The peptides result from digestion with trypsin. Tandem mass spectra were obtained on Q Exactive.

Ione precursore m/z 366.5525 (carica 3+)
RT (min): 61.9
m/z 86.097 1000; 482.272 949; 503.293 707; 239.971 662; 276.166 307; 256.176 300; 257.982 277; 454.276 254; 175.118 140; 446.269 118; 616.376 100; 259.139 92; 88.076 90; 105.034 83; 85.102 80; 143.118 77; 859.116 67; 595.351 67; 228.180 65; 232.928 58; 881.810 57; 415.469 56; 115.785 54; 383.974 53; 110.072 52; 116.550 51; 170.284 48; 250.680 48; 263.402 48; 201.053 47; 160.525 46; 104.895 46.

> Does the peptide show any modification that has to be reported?
No.

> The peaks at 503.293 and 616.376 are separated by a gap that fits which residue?
The interval measures 113.083 and matches leucine or isoleucine (L/I), residue mass 113.084.

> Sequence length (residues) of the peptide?
Residues: 10.

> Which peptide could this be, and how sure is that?
RVPELGGITR, probability 99%

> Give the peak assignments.
imm L/I 86.097 | y1 175.118 | a2 228.180 | b2 256.176 | y2-NH3 259.139 | y2 276.166 | y4 446.269 | a4 454.276 | b4 482.272 | y5 503.293 | b5 595.351 | y6 616.376